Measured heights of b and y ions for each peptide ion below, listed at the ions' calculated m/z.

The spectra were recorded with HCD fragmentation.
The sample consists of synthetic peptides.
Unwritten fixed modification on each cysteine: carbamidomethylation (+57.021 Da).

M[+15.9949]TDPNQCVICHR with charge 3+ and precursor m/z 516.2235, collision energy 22
249.090[18] [b2]
293.150[5] [y4 2+]
364.117[8] [b3]
422.699[8] [y6 2+]
472.209[11] [y3]
486.729[5] [y7 2+]
543.750[11] [y8 2+]
585.293[21] [y4]
592.277[100] [y9 2+]
649.790[66] [y10 2+]
684.361[8] [y5]
700.314[21] [y11 2+]
703.272[3] [b6]
844.392[8] [y6]
863.302[3] [b7]

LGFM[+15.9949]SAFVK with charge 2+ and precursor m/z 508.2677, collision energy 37
147.113[77] [y1]
171.113[34] [b2]
246.181[42] [y2]
318.181[21] [b3]
349.681[4] [y6 2+]
393.250[49] [y3]
423.215[15] [y7 2+]
464.287[25] [y4]
465.217[4] [b4]
551.319[100] [y5]
552.249[5] [b5]
623.286[2] [b6]
698.354[70] [y6]
845.423[14] [y7]
902.444[65] [y8]

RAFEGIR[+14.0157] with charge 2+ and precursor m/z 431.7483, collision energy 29
189.135[100] [y1]
228.146[4] [b2]
302.219[1] [y2]
359.240[50] [y3]
375.214[5] [b3]
488.283[10] [y4]
504.257[34] [b4]
561.278[57] [b5]
635.351[42] [y5]
674.362[61] [b6]
706.388[54] [y6]

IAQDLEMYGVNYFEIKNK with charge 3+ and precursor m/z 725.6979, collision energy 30
147.113[22] [y1]
185.128[91] [b2]
261.156[29] [y2]
313.187[19] [b3]
389.251[55] [y3]
428.214[37] [b4]
471.258[19] [y7 2+]
502.335[35] [y4]
528.280[29] [y8 2+]
541.298[10] [b5]
577.814[11] [y9 2+]
606.325[43] [y10 2+]
631.377[49] [y5]
670.341[15] [b6]
687.856[77] [y11 2+]
753.376[93] [y12 2+]
778.446[81] [y6]
801.381[14] [b7]
817.898[78] [y13 2+]
874.440[53] [y14 2+]
931.953[85] [y15 2+]
941.509[52] [y7]
995.983[57] [y16 2+]
1021.466[15] [b9]
1031.501[85] [y17 2+]
1055.552[100] [y8]
1154.620[23] [y9]
1211.642[98] [y10]
1374.705[47] [y11]
1505.746[25] [y12]
1634.788[8] [y13]

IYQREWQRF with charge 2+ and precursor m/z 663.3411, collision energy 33
166.086[19] [y1]
277.155[24] [b2]
322.187[27] [y2]
405.213[12] [b3]
561.314[41] [b4]
580.802[100] [b8 2+]
606.799[30] [y8 2+]
636.325[73] [y4]
690.357[47] [b5]
765.368[62] [y5]
876.436[38] [b6]
1004.495[51] [b7]

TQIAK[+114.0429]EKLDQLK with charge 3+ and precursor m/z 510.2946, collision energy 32
147.113[16] [y1]
230.114[49] [b2]
260.197[8] [y2]
343.198[4] [b3]
372.734[1] [y6 2+]
388.255[9] [y3]
437.256[1] [y7 2+]
503.282[10] [y4]
558.325[28] [y8 2+]
571.314[1] [b9 2+]
593.843[72] [y9 2+]
616.366[13] [y5]
650.385[100] [y10 2+]
714.414[5] [y11 2+]
744.461[11] [y6]
873.504[17] [y7]
913.510[1] [b7]
1115.642[5] [y8]
1186.679[4] [y9]

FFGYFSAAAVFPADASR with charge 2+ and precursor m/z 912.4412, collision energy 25
262.151[6] [y2]
295.144[21] [b2]
333.188[18] [y3]
352.166[35] [b3]
515.229[17] [b4]
616.305[72] [y6]
662.297[10] [b5]
763.373[100] [y7]
820.366[6] [b7]
862.442[56] [y8]
891.404[11] [b8]
933.479[78] [y9]
962.441[8] [b9]
1004.516[68] [y10]
1061.509[10] [b10]
1075.553[40] [y11]
1162.585[74] [y12]
1309.654[56] [y13]
1529.738[10] [y15]

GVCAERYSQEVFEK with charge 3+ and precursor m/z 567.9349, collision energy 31
147.113[10] [y1]
157.097[13] [b2]
276.155[8] [y2]
317.128[4] [b3]
423.224[12] [y3]
522.292[6] [y4]
593.299[4] [y9 2+]
651.335[6] [y5]
657.820[16] [y10 2+]
693.338[39] [y11 2+]
773.354[100] [y12 2+]
779.393[2] [y6]
866.425[2] [y7]
1029.489[1] [y8]

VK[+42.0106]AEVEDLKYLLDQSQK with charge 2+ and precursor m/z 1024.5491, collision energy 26
147.113[6] [y1]
270.181[100] [b2]
275.171[7] [y2]
341.218[70] [b3]
362.203[34] [y3]
470.261[78] [b4]
490.262[76] [y4]
569.329[29] [b5]
605.289[56] [y5]
698.372[22] [b6]
718.373[47] [y6]
813.399[32] [b7]
831.457[49] [y7]
854.444[12] [y14 2+]
889.962[83] [y15 2+]
926.483[28] [b8]
975.015[25] [y16 2+]
994.520[68] [y8]
1122.615[51] [y9]
1217.641[21] [b10]
1235.699[45] [y10]
1330.725[21] [b11]
1350.726[31] [y11]
1443.809[7] [b12]
1479.769[52] [y12]
1558.836[37] [b13]
1578.837[32] [y13]
1707.880[9] [y14]
1778.917[24] [y15]

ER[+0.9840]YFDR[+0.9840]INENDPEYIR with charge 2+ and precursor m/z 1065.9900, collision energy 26
175.119[22] [y1]
287.135[18] [b2]
288.203[15] [y2]
450.198[17] [b3]
451.266[21] [y3]
677.362[100] [y5]
712.294[4] [b5]
792.389[20] [y6]
841.394[4] [y13 2+]
906.432[25] [y7]
922.926[11] [y14 2+]
982.463[4] [b7]
1035.474[52] [y8]
1149.517[100] [y9]
1262.601[42] [y10]
1419.686[12] [y11]
1534.713[5] [y12]

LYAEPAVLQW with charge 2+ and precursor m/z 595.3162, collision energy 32
205.097[100] [y1]
277.155[57] [b2]
333.156[33] [y2]
348.192[32] [b3]
446.240[12] [y3]
477.234[30] [b4]
545.308[6] [y4]
574.287[6] [b5]
616.345[5] [y5]
645.324[39] [b6]
713.398[30] [y6]
744.393[82] [b7]
857.477[17] [b8]
985.535[9] [b9]

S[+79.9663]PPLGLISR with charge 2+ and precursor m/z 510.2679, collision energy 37
175.119[20] [y1]
262.151[4] [y2]
375.235[7] [y3]
378.242[9] [y7 2+]
426.769[12] [y8 2+]
488.319[6] [y4]
545.341[45] [y5]
658.425[75] [y6]
755.477[100] [y7]